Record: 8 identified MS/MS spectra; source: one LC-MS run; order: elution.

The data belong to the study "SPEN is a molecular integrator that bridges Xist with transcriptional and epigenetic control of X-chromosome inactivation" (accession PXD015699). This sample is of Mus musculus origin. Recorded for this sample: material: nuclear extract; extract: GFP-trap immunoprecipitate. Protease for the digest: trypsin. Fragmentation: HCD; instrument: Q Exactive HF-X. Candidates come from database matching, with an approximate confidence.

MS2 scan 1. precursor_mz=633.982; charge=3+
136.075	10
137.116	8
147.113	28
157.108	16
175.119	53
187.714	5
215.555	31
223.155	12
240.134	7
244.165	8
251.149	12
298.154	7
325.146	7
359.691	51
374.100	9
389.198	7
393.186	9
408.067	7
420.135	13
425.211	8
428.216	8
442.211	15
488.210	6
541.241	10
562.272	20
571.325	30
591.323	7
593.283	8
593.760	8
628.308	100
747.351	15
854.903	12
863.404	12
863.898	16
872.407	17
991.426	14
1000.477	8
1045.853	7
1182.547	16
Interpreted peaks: y1 +R 175.119, y3 +YS 425.211, y4 +H 562.272, y5(2+) +R 359.691, y14(2+) 872.407, b7(2+) 442.211, b10 +LAD 1182.547, b14(2+) 863.404, y1-H2O 157.108, y8-NH3 1000.477, y14-NH3(2+) 863.898, b14-NH3(2+) 854.903, parent-NH3(3+) 628.308, imm. Y 136.075
Peptide: RQNSHPYLADRHYSR
Confidence in the match: 0.90
Molecular formula: C81H122N30O24
Taxon: Mus musculus
Neutral mass: 1898.924 Da

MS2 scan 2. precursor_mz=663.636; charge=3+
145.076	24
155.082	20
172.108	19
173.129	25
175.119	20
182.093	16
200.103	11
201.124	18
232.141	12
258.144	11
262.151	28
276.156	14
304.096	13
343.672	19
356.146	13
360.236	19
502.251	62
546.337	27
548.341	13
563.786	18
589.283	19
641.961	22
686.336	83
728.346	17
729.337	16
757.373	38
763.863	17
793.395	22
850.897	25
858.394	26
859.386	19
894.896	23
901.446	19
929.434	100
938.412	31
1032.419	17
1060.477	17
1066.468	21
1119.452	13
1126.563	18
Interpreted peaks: y2 +EK 276.156, y4 +PE 502.251, y5 +S 589.283, y6 +P 686.336, y6(2+) 343.672, y7 +A 757.373, y18(2+) 894.896, y19(2+) +S 938.412, b2 +LS 201.124, b11 1060.477, y2-H2O 258.144, a2 173.129, int. MGD 304.096, int. PEE 356.146
Peptide: LSAGNRDSGAMGDAPSPEEK
Confidence in the match: 0.99
Molecular formula: C79H129N25O33S
Taxon: Mus musculus
Neutral mass: 1987.886 Da

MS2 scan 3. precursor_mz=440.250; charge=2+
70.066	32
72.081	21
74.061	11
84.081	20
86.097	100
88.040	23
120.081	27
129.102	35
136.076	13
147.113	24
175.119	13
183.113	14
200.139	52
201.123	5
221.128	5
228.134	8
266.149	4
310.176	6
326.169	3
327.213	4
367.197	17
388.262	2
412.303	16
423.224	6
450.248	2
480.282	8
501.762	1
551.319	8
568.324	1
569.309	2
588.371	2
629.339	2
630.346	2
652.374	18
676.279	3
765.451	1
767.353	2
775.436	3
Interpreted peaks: y1 +K 147.113, y2 +Y 310.176, y3 +G 367.197, y4 +I 480.282, y5 +A 551.319, y7 +LT 765.451, b2 +NL 228.134, y1-H2O 129.102, a2 200.139, imm. T 74.061, imm. K-NH3 84.081, imm. L/I 86.097, imm. Y 136.076
Peptide: NLTAIGYK
Confidence in the match: 0.95
Molecular formula: C40H66N10O12
Neutral mass: 878.485 Da

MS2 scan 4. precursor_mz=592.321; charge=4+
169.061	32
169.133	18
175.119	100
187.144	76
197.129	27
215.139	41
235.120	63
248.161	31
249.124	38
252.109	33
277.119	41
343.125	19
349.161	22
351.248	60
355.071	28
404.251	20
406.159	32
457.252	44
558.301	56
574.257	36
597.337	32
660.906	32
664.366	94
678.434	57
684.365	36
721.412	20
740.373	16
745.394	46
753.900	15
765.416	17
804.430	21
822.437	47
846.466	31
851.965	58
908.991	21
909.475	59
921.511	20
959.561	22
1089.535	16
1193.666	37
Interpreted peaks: y2 +TK 248.161, y8 846.466, y9 +L 959.561, y11 +PH 1193.666, y11(2+) 597.337, y14(2+) +QGQ 753.900, y16(2+) +PV 851.965, y17(2+) +N 908.991, y19(3+) +PH 684.365, b2 +IT 215.139, y14-NH3(2+) 745.394, b2-H2O 197.129, a2 187.144, int. PHN 349.161
Peptide: ITTPHNPVQGQPHLNGISNITK
Confidence in the match: 0.90
Molecular formula: C103H168N32O32
Taxon: Mus musculus
Neutral mass: 2365.255 Da

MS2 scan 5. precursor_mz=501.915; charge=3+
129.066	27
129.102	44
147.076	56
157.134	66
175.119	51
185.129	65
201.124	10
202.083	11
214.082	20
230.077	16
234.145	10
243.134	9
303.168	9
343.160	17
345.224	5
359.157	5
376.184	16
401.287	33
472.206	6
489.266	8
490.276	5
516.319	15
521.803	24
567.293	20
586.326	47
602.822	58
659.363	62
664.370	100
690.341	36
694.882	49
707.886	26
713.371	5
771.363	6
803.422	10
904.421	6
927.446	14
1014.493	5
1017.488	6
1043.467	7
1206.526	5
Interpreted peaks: y3 +NDK 376.184, y4 +L 489.266, y6 +SN 690.341, y7 +I 803.422, b2 +ND 230.077, b3 +L 343.160, b4 +E 472.206, y1-H2O 129.102, y3-NH3 359.157, a2 202.083
Peptide: NDLETQISNLNDK
Confidence in the match: 0.90
Molecular formula: C61H102N18O26
Taxon: Mus musculus
Neutral mass: 1502.723 Da

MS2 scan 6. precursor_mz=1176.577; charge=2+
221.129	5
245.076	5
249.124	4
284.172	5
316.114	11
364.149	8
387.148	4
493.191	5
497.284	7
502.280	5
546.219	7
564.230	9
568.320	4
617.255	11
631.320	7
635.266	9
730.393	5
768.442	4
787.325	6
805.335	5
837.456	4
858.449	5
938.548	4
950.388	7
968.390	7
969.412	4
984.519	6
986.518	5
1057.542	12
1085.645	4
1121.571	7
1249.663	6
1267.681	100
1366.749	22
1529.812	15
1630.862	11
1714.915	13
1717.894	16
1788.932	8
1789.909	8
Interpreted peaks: y2 +HK 284.172, y4 +AF 502.280, y5 +E 631.320, y6 +V 730.393, y7 +Q 858.449, y9 +AQ 1057.542, y11 +PI 1267.681, y12 +V 1366.749, y13 +Y 1529.812, y14 +T 1630.862, y15 +S 1717.894, y16 +A 1788.932, b2 +TF 249.124, b3 +D 364.149, b4 +E 493.191, b5 +A 564.230, b6 +A 635.266, y11-H2O 1249.663, b5-H2O 546.219, b6-H2O 617.255, b8-H2O 805.335, a2 221.129, int. DE 245.076, int. DEA 316.114, int. DEAA 387.148
Peptide: TFDEAASTYVPIAQQVEAFHK
Confidence in the match: 0.99
Molecular formula: C107H158N26O34
Taxon: Mus musculus
Neutral mass: 2351.139 Da

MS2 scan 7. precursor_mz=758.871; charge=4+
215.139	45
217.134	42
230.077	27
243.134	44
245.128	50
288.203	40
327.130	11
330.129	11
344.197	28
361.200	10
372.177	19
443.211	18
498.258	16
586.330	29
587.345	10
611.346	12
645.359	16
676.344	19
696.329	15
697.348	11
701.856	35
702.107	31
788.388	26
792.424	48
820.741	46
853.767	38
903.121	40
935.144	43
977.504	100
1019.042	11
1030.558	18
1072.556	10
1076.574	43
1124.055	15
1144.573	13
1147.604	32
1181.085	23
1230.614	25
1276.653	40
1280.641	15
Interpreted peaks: y2 +WR 361.200, y3 +H 498.258, y4 +L 611.346, y20(2+) 1181.085, y21(2+) +V 1230.614, y21(3+) 820.741, y22(3+) +V 853.767, y24(3+) +PF 935.144, b2 +ND 230.077, b3 +P 327.130, int. PFV 344.197
Peptide: NDPFVVDCSDKLGRVQEFDSGLLHWR
Confidence in the match: 0.90
Molecular formula: C134H202N38O41S
Taxon: Mus musculus
Neutral mass: 3031.455 Da

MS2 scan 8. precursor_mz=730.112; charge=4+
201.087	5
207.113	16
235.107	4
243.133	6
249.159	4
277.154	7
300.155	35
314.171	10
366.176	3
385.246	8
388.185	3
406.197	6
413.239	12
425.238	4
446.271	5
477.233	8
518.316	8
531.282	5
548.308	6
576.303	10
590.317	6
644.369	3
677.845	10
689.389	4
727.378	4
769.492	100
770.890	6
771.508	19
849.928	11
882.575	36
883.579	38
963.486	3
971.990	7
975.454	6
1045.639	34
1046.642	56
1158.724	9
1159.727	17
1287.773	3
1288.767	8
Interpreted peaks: y7(2+) 425.238, y11(2+) 677.845, y12(2+) +V 727.378, y13(2+) +S 770.890, y15(2+) +GT 849.928, y17(2+) +PF 971.990, b2 +SF 235.107, b8 975.454, a2 207.113
Peptide: SFDFIHLDPFGTSVNYLDSAFRNVR
Confidence in the match: 0.90
Molecular formula: C134H193N35O39
Taxon: Mus musculus
Neutral mass: 2916.419 Da
Apparently also in the isolation window: VAELYLPLLSLAR, charge 2, m/z 729.44; its peaks: b3 300.155, b4 413.239, y4 446.271, b5 576.303, b6 689.389, y7 769.492, y8 882.575, y9 1045.639, y10 1158.724